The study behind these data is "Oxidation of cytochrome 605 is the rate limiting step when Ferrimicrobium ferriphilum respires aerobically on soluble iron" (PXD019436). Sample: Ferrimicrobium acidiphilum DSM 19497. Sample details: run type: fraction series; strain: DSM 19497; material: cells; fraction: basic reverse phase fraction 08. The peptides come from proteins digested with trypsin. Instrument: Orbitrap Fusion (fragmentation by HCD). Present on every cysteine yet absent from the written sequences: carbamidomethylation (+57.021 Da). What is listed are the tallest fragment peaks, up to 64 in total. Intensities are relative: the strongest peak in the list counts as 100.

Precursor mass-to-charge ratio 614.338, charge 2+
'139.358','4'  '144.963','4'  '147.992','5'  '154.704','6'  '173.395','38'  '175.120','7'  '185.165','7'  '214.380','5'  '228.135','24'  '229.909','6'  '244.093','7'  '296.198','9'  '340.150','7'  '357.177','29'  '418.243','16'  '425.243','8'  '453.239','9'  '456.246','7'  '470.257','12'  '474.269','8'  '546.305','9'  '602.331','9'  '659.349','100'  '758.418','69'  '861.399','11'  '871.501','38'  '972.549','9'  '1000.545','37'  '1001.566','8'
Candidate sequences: {"LNELVGQAVER": "99%"}
Molecular formula: C52H90N16O18; Explained intensity: 69%; Bonds covered: 7 of 10; From protein: VWA domain containing CoxE-like protein (FEAC_00490, A0A0D8FYG1); Position in protein: 100-110; Measured neutral mass: 1226.661 Da; Order taken from the database: L1-N2, A8-E10
Peaks accounted for: 175.120 (y1), 228.135 (b2), 244.093 (internal NE), 340.150 (b3-NH3), 357.177 (b3), 453.239 (b4-NH3), 456.246 (internal NELV), 474.269 (y4), 602.331 (y5), 659.349 (y6), 758.418 (y7), 871.501 (y8), 1000.545 (y9)